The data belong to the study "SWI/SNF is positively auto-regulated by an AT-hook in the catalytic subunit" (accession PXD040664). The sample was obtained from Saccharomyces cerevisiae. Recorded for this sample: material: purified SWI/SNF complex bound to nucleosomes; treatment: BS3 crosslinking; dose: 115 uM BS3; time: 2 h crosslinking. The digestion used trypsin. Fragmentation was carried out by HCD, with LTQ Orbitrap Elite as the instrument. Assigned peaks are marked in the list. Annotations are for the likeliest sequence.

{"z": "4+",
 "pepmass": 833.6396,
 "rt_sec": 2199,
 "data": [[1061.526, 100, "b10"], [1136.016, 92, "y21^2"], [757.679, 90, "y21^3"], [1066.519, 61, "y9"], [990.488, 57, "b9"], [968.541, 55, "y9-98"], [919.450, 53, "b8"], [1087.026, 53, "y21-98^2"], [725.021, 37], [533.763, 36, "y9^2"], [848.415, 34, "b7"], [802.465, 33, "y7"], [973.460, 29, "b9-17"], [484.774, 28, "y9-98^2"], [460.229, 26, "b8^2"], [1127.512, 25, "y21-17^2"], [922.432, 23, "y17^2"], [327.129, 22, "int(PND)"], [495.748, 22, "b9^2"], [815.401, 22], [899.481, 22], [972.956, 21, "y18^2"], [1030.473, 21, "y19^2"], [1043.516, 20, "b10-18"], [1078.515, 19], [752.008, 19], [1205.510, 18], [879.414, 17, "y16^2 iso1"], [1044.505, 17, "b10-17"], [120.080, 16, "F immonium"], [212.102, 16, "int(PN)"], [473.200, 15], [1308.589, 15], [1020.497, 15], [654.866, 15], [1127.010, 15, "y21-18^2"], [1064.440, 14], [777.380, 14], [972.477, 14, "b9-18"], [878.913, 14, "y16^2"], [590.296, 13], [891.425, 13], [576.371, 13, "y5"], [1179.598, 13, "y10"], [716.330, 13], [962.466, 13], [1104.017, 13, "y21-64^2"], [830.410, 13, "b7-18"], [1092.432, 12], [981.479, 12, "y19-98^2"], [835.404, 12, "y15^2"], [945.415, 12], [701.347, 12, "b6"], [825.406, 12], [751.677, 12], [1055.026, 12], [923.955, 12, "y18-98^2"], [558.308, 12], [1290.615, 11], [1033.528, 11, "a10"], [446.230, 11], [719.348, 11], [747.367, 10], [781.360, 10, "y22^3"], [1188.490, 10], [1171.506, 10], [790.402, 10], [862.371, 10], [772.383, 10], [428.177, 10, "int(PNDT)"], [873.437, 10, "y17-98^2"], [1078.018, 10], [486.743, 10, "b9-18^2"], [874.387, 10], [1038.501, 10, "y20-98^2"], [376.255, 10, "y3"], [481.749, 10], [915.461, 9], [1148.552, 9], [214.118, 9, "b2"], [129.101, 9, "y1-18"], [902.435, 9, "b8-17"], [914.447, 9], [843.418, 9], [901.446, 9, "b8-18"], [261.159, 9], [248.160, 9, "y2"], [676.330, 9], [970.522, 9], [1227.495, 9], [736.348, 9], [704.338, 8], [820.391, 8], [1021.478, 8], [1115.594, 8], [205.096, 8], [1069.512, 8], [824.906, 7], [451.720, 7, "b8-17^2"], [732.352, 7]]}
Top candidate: VNTKEEFAAAPNDTSSGTNAM(+15.99)LPS(+79.97)PESLKTK, high
Calculated mass: 3330.5327 Da
Explained intensity: 67%
Neutral mass: 3330.529 Da
Order taken from the database: V1-N2, T3-E6, P11-N12, G17-M21, P23-S24, P25-E26, S27-L28, T30-K31